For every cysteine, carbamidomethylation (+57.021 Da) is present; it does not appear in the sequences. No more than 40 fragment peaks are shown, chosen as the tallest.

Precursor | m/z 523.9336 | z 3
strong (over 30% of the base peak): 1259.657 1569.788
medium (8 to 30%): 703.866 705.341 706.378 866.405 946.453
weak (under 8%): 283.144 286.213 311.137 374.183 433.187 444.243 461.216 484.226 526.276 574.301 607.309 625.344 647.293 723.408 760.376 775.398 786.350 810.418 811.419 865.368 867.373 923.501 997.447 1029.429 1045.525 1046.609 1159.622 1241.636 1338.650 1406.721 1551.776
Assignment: YFK[hydroxyisobutyryl]VWLYHDGR - very likely, 85%
Formula: C77H104N18O18
Calculated monoisotopic mass: 1568.7776 Da
Mass error: +0.9 ppm
Explained intensity: 71%
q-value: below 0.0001
Species: Mus musculus
Order not shown by the fragments: H8-D9, G10-R11
Interpreted peaks: 283.144 = a2; 311.137 = b2; 484.226 = y4; 607.309 = b4-17; 647.293 = y5; 703.866 = y10^2; 760.376 = y6; 810.418 = b5; 923.501 = b6; 946.453 = y7; 1045.525 = y8; 1241.636 = y9-18; 1259.657 = y9; 1338.650 = b9; 1406.721 = y10; 1569.788 = precursor

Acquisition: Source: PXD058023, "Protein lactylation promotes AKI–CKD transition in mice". The biological material was derived from Mus musculus. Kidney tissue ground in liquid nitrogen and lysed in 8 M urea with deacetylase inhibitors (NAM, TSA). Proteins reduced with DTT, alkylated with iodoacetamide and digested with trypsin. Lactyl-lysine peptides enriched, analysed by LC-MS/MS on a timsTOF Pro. Experimental condition: material: kidney. Protein digestion was performed with trypsin. Acquisition was done on timsTOF Pro. Note that fragments of known charge are reported as if singly charged.